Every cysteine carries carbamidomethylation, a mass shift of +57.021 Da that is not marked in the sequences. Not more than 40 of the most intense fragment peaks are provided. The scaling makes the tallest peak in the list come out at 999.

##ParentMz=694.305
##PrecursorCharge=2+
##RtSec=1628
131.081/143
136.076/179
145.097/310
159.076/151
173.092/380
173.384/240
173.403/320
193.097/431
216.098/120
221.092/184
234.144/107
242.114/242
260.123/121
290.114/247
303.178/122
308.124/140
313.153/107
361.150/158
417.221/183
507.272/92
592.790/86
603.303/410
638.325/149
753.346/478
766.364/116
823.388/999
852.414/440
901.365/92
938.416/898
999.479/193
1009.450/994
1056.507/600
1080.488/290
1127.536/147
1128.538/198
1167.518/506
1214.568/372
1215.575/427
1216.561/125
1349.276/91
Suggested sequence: GYSAADGYWNQR [99%]
Mods: none; Molecular formula: C61H82N18O20; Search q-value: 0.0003; Species: Ferrimicrobium acidiphilum; Precursor neutral mass: 1386.595 Da
Fragment matches: 131.081 SA-CO internal, 136.076 imm. Y, 159.076 SA internal, 193.097 a2, 221.092 b2, 290.114 b3-H2O, 303.178 y2, 308.124 b3, 361.150 b4-H2O, 417.221 y3, 603.303 y4, 766.364 y5, 823.388 y6, 938.416 y7, 1009.450 y8, 1080.488 y9, 1167.518 y10

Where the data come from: Organism(s): Ferrimicrobium acidiphilum DSM 19497. Sample details: run type: fraction series; strain: DSM 19497; material: cells; fraction: basic reverse phase fraction 07. For digestion, trypsin was used. Peptides were fragmented with HCD and the spectra were recorded on Orbitrap Fusion.